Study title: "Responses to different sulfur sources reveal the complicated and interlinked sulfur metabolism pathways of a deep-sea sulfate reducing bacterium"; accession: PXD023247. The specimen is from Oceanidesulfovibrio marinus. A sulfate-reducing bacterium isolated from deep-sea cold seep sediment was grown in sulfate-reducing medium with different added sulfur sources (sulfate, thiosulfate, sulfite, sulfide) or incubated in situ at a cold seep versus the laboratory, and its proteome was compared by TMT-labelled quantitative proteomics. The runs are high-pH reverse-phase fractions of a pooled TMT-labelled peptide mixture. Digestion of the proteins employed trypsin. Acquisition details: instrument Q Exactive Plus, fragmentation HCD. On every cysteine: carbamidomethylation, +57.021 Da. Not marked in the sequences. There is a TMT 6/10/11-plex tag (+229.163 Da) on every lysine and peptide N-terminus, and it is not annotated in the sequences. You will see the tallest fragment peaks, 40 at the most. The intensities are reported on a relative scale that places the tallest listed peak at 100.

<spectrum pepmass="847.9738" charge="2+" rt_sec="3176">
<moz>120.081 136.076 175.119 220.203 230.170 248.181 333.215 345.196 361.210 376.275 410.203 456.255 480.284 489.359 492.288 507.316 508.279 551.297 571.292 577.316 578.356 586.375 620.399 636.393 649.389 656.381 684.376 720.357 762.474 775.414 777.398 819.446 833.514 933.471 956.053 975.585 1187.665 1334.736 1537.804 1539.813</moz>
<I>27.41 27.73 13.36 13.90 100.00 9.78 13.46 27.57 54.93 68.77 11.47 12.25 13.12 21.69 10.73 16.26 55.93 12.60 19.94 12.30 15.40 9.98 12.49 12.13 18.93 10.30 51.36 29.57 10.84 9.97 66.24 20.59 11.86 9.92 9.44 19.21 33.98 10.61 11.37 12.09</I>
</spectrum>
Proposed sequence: MFPDAAALAAMK (prob. 99%)
Theoretical neutral mass: 1693.9301 Da | Precursor mass error: +1.7 ppm | Backbone bonds with an ion: 9 of 11 | Observed mass: 1693.933 Da
Ion assignments:
immonium F 120.08
intact tag 230.17
a1 333.22
b1 361.21
y1 376.28
a2 480.28
y2 507.32
b2 508.28
y3 578.36
y4 649.39
b4 720.36
y5 762.47
y6 833.51
b7 933.47
y8 975.59
y10 1187.67
y11 1334.74